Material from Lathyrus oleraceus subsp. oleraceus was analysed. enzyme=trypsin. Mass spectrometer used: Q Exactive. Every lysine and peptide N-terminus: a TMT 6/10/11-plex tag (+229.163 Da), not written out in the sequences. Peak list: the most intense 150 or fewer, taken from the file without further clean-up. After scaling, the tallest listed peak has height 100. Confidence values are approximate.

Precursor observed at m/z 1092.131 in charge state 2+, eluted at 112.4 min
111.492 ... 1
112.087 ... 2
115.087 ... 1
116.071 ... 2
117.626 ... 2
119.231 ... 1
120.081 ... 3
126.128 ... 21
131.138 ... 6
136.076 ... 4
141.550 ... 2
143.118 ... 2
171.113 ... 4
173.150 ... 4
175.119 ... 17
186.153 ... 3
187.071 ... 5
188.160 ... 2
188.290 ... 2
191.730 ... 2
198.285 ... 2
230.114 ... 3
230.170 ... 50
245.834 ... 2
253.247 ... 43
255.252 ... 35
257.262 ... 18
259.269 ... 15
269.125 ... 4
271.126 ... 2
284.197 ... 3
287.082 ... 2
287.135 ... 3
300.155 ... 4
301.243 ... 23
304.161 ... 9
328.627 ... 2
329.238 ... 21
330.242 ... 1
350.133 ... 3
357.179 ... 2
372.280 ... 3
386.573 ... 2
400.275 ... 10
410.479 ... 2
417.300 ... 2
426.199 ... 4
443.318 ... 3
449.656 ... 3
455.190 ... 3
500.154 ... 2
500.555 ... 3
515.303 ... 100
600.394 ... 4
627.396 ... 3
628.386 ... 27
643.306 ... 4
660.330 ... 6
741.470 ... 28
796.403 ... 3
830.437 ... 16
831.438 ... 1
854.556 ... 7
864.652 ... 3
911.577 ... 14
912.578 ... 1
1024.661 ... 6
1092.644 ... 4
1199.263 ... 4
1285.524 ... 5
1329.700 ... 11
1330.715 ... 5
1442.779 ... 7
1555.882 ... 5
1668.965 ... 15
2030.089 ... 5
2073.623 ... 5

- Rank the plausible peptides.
    VADILLGLLSEGLGLGEER [confident]

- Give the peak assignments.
  175.119 y1, 304.161 y2, 660.330 y6, 830.437 y8, 1329.700 y13, 1442.779 y14, 1555.882 y15, 1668.965 y16, 329.238 b1, 400.275 b2, 515.303 b3, 628.386 b4, 741.470 b5, 854.556 b6, 911.577 b7, 1024.661 b8, 287.135 y2-NH3, 643.306 y6-NH3, 301.243 a1, 372.280 a2, 600.394 a4, 143.118 int(LG-CO), 171.113 int(LG), 187.071 int(AD), 284.197 int(LLG), 300.155 int(ADI), 357.179 int(EGLG), 112.087 Imm-R-NH3, 230.170 whole tag, 126.128 reporter, 131.138 reporter, 330.242 b1 13C, 831.438 y8 13C, 912.578 b7 13C

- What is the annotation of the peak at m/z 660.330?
  The peak at m/z 660.330 belongs to y6, i.e. the last 6 residues (GLGEER), charge 1+.